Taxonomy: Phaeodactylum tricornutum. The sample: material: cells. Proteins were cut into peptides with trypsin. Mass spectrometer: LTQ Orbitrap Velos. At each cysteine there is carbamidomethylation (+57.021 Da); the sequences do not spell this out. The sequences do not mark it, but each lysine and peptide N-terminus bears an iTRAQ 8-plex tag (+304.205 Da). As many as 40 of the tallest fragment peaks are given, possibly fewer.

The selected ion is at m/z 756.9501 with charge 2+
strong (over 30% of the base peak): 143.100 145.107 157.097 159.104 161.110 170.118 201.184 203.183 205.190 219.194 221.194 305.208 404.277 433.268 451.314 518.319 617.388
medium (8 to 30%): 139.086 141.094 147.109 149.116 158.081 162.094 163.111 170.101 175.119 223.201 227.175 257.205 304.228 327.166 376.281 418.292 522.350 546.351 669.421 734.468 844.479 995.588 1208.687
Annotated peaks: 451.314 y1 +K; 522.350 y2 +A; 669.421 y3 +F; 404.277 b1 +V; 518.319 b2 +N; 844.479 b5 +PTQ; 376.281 a1; 327.166 internal-PTQ; 305.208 whole tag
Ranked matches: {"VNPTQFAK": "99%"}
Modifications: only the fixed ones | Elemental formula: C55[13C]14H113N17[15N]2O18 | Bond coverage: 5 of 7 | Protein: 60S ribosomal protein L18a (PTTT1_LOCUS14136, A0A8J9T2G5) | Location: 140-147 | Species: Phaeodactylum tricornutum | Neutral mass: 1511.886 Da | Order not shown by the fragments: P3-Q5